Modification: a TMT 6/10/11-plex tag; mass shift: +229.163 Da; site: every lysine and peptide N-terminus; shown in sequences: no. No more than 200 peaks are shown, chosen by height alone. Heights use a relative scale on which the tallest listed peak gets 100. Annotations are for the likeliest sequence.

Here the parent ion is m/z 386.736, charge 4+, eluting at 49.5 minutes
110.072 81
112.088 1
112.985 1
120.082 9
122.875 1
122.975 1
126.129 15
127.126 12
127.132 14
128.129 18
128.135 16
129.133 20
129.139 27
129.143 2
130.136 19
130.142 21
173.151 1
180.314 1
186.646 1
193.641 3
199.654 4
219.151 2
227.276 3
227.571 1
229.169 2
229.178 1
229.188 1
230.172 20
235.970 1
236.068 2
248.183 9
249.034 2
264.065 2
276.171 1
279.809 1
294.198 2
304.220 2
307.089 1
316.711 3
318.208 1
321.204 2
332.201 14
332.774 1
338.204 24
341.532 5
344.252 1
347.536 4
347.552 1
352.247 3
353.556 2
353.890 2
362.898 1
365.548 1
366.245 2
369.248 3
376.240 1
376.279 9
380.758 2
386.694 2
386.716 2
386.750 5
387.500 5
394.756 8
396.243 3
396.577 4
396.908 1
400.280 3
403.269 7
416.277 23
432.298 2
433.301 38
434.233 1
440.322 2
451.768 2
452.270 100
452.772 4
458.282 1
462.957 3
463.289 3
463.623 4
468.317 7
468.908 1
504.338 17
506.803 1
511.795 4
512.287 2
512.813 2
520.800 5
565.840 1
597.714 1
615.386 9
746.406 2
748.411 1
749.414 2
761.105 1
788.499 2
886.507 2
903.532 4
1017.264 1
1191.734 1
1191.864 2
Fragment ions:
* 376.279 = y1 +K
* 433.301 = y2 +G
* 504.338 = y3 +A
* 321.204 = y4^2 +H
* 193.641 = b1^2 +R
* 316.711 = b3^2 +VF
* 366.245 = b4^2 +V
* 788.499 = b5 +G
* 394.756 = b5^2
* 903.532 = b6 +D
* 452.270 = b6^2
* 520.800 = b7^2 +H
* 347.536 = b7^3
* 416.277 = y2-NH3
* 468.317 = b2-NH3
* 615.386 = b3-NH3
* 886.507 = b6-NH3
* 511.795 = b7-H2O^2
* 512.287 = b7-NH3^2
* 110.072 = imm. H
* 112.088 = imm. R-NH3
* 120.082 = imm. F
* 230.172 = cleaved tag
* 126.129 = tag reporter
* 127.126 = tag reporter
* 127.132 = tag reporter
* 128.129 = tag reporter
* 128.135 = tag reporter
* 129.133 = tag reporter
* 129.139 = tag reporter
* 129.143 = tag reporter
* 130.136 = tag reporter
* 130.142 = tag reporter
* 452.772 = b6^2 isotope
Sequence: RVFVGDHAGK
Match confidence: confident, 99%
Calculated mass: 1542.9036 Da; Intensity explained: 75%; Backbone bonds with an ion: 8 of 9; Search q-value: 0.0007; Source protein: BLOC-2 complex member HPS5 (HPS5, Q9UPZ3); Protein's organism: Homo sapiens; Stretches of unproven order: V2-F3

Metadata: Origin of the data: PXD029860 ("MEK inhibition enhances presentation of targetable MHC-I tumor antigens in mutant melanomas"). The specimen is from Homo sapiens. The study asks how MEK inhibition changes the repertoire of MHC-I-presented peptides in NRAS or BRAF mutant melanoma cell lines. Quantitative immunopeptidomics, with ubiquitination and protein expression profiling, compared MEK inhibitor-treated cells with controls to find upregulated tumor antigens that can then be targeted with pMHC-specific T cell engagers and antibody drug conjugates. Enzyme: trypsin. The peptide ions were fragmented by HCD; the mass spectrometer was Orbitrap Exploris 480.